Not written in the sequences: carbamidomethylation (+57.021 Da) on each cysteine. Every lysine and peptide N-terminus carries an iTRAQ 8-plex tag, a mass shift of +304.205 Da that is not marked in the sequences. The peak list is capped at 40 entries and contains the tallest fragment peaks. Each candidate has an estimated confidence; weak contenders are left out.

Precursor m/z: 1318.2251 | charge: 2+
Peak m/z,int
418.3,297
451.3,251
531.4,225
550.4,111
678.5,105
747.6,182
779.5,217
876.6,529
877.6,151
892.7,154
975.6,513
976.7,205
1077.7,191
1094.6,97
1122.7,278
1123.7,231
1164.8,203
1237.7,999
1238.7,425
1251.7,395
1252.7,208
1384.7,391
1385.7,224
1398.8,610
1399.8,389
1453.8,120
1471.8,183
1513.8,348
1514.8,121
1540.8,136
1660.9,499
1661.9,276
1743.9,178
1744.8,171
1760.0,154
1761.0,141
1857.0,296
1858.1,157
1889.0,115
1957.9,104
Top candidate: LLSEEVFDFSSGQITQVK, secure
PTMs: only the fixed ones
Theoretical neutral mass: 2634.4366 Da
Mass error: -0.4 ppm
Share of listed intensity explained: 100%
Protein match: Exportin-1 (Xpo1, Q80U96)
Stretches of unproven order: S3-E4, G12-Q13
Ions assigned:
| m/z | ion |
|---|---|
| 1237.7 | b8 |
| 1398.8 | y10 |
| 876.6 | b5 |
| 975.6 | b6 |
| 1660.9 | y12 |
| 1238.7 | b8 isotope |
| 1251.7 | y9 |
| 1384.7 | b9 |
| 1399.8 | y10 isotope |
| 1513.8 | y11 |
| 418.3 | b1 |
| 1857.0 | b14 |
| 1122.7 | b7 |
| 1661.9 | y12 isotope |
| 451.3 | y1 |
| 1123.7 | b7 isotope |
| 531.4 | b2 |
| 1385.7 | b9 isotope |
| 779.5 | y4 |
| 1252.7 | y9 isotope |
| 976.7 | b6 isotope |
| 1164.8 | y8 |
| 1077.7 | y7 |
| 1471.8 | b10 |
| 747.6 | b4 |
| 1743.9 | b13 |
| 1744.8 | b13 isotope |
| 1858.1 | b14 isotope |
| 892.7 | y5 |
| 1760.0 | y13 |
| 877.6 | b5 isotope |
| 1761.0 | y13 isotope |
| 1540.8 | b11-H2O |
| 1514.8 | y11 isotope |
| 1453.8 | b10-H2O |
| 1889.0 | y14 |
| 550.4 | y2 |
| 678.5 | y3 |
| 1957.9 | b15 |
| 1094.6 | a7 |

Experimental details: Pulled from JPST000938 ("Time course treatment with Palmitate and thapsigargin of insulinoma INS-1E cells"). organism=Rattus rattus. Experimental condition: material: INS-1E insulinoma cells; strain: INS-1E. Enzyme: trypsin. Acquired on LTQ Orbitrap Velos with CID. Fragment m/z values are accurate only to about 0.5.